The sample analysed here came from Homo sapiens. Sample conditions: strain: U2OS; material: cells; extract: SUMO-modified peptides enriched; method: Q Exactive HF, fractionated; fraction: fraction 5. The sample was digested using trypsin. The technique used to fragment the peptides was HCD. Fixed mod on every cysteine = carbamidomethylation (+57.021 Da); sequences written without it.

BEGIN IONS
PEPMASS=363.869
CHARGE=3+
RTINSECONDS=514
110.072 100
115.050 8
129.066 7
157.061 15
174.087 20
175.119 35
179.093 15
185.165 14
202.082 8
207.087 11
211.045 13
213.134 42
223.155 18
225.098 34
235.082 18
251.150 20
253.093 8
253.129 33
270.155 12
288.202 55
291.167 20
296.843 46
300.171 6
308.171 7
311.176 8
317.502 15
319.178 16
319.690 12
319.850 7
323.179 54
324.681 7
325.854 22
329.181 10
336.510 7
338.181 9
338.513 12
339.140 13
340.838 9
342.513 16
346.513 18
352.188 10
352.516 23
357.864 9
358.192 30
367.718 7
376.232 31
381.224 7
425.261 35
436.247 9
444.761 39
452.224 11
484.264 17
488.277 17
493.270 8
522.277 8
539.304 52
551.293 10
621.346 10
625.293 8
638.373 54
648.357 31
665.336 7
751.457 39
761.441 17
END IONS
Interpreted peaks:
mz,ion
110.072,immonium H
174.087,a2
175.119,y1
202.082,b2
207.087,int SH-H2O
213.134,y3++
223.155,int HL-CO
225.098,int SH
251.150,int HL
270.155,y4++
288.202,y2
296.843,y7+++
311.176,y5-NH3++
319.690,y5++
325.854,y8+++
338.181,int SHL
339.140,b3
357.864,prec-H2O+++
358.192,prec-NH3+++
367.718,y6-NH3++
376.232,y6++
425.261,y3
436.247,y7-NH3++
444.761,y7++
452.224,b4
488.277,y8++
522.277,y4-NH3
539.304,y4
551.293,b5
621.346,y5-NH3
638.373,y5
665.336,b6
751.457,y6
Proposed peptide: NSHLVNHLR
Reliability: 99%
Modified residues: none
Theoretical neutral mass: 1088.5839 Da
Measured neutral mass: 1088.585 Da